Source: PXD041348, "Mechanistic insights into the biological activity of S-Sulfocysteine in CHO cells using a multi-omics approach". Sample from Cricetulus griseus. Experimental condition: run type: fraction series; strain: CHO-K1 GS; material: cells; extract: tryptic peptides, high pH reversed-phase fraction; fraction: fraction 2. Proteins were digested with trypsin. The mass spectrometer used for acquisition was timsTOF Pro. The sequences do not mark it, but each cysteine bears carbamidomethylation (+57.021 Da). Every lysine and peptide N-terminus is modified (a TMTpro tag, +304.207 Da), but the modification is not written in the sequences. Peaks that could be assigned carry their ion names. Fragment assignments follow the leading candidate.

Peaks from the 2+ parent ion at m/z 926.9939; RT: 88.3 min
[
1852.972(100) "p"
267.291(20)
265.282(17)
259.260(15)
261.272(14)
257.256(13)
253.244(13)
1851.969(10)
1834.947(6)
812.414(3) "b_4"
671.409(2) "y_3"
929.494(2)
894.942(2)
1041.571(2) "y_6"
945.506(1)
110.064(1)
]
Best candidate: YETNPCIGYK (toss-up, 60%)